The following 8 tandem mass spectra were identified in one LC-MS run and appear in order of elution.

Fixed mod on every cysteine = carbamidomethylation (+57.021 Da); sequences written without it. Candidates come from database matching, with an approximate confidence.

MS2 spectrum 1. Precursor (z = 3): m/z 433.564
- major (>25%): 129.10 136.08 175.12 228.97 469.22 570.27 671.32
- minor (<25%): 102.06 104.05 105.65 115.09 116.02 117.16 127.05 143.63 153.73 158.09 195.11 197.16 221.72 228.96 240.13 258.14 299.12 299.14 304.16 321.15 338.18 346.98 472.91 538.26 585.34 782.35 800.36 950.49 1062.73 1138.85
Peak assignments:
102.06 imm E
104.05 imm M
136.08 imm Y
158.09 y1-NH3
175.12 y1
240.13 EK-H2O internal
258.14 EK internal
321.15 y2-NH3
338.18 y2
469.22 y3
570.27 y4
671.32 y5
782.35 y6-H2O
800.36 y6
Plausible peptides:
- KLEKETTMYR - near certain

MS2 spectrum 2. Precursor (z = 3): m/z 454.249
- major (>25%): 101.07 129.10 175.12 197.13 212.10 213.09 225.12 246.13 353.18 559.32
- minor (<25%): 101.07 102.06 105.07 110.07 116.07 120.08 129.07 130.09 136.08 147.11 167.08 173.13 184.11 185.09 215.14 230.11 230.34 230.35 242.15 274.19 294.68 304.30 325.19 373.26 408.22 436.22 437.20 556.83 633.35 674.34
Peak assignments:
102.06 imm E
120.08 imm F
167.08 b2-H2O
175.12 y1
185.09 b2
274.19 y2
373.26 y3
559.32 y5
674.34 y6
Plausible peptides:
- PSRKFADGEVVR - near certain

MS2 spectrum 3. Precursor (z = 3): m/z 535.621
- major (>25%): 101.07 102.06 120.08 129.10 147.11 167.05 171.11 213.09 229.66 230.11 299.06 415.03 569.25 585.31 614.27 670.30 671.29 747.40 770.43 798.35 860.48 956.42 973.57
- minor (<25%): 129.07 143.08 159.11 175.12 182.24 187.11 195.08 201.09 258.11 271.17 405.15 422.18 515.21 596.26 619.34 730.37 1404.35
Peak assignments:
101.07 a1
102.06 imm E
129.10 y1-H2O
147.11 y1
230.11 a2
258.11 b2
515.21 b5-H2O
614.27 b6-H2O
619.34 y5
730.37 y6-NH3
747.40 y6
860.48 y7
973.57 y8
Plausible peptides:
- QESTSVLLQQSEKK - very likely
Another precursor seems to contribute: LGTQTFCSR [z=2] - b2 171.11, y1 175.12, y3 422.18, y4 569.25, y5 670.30, y6 798.35, y8 956.42

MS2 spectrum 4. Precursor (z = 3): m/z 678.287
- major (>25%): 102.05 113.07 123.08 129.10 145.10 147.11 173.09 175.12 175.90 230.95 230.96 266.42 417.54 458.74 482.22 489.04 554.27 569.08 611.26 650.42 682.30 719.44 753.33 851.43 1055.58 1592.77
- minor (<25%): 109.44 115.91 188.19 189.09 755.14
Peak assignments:
102.05 imm E
145.10 a2
173.09 b2
175.12 y1
482.22 y3
611.26 y4
682.30 y5
753.33 y6
Plausible peptides:
- ATGTSSGANSEESTAAEFCR - very likely

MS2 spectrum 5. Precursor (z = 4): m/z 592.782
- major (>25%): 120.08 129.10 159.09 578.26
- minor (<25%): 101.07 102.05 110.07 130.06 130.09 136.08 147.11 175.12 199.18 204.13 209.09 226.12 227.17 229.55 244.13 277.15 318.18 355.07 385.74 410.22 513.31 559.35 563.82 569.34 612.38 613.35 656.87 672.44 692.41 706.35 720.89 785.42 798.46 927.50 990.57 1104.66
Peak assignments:
102.05 imm E
110.07 imm H
120.08 imm F
129.10 y1-H2O
130.09 y1-NH3
136.08 imm Y
147.11 y1
204.13 y2
226.12 b2-H2O
244.13 b2
318.18 y3
410.22 y7++
578.26 y5
706.35 y6
Plausible peptides:
- DKFNECGHVLYADIKMENGK - very likely

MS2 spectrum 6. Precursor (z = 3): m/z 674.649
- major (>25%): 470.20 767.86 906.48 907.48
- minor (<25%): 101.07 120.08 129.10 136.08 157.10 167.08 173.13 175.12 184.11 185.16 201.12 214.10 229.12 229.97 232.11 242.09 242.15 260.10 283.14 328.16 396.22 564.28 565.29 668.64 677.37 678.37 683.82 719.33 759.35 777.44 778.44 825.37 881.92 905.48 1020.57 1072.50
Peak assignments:
101.07 a1
136.08 imm Y
175.12 y1
201.12 LD-CO internal
229.12 LD internal
232.11 a2
242.09 b2-H2O
260.10 b2
283.14 PAN internal
470.20 b4-H2O
668.64 precursor-H2O+++
683.82 y11++
719.33 y12++
759.35 y13-NH3++
767.86 y13++
825.37 y14++
881.92 y15++
1072.50 y9-NH3
Plausible peptides:
- QMLDPANYGTGMERWPR - very likely
Another precursor seems to contribute: VGGNIEVLGFNAR [z=2] - b2 157.10, b4 328.16, y5 564.28, y6 677.37, y8 905.48

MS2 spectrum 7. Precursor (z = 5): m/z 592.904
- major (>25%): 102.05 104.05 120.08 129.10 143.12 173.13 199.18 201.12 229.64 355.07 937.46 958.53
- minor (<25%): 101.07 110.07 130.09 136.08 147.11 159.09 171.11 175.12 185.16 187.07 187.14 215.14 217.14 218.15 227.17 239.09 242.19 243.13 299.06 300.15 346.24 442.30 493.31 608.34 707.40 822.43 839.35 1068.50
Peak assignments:
101.07 imm Q
102.05 imm E
104.05 imm M
110.07 imm H
120.08 imm F
129.10 y1-H2O
130.09 y1-NH3
147.11 y1
201.12 y2-NH3
218.15 y2
242.19 b2
300.15 IEG internal
346.24 y3
442.30 b4
493.31 y4
608.34 y5
707.40 y6
822.43 y7
937.46 y8
1068.50 y9
Plausible peptides:
- LKTVLSANADHMAQIEGLMDDVDFKAK - very likely

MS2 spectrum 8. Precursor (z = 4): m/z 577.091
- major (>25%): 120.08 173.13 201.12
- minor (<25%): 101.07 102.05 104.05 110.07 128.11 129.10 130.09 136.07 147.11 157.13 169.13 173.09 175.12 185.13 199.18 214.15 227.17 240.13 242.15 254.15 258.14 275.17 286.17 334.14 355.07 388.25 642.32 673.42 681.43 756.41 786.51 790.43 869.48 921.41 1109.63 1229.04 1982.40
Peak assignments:
101.07 imm Q
102.05 imm E
110.07 imm H
129.10 y1-H2O
130.09 y1-NH3
147.11 y1
157.13 IA-CO internal
173.09 AT internal
173.13 a2
185.13 IA internal
199.18 LI-CO internal
201.12 b2
214.15 QL-CO internal
227.17 LI internal
242.15 QL internal
258.14 y2-NH3
275.17 y2
286.17 IAT internal
388.25 y3
673.42 y6
786.51 y7
1109.63 y10
Plausible peptides:
- SLIATVEKQLLGEHLTAILQK - very likely

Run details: Source species: Homo sapiens. Experimental condition: strain: HEK293T; material: cells, streptavidin pull-down of biotinylated proteins; treatment: biotin; dose: 500 µM biotin; time: 3 h biotin labelling; medium: DMEM with 10% fetal bovine serum. Proteolytic enzyme: trypsin. Acquisition details: instrument LTQ Orbitrap Velos, fragmentation HCD.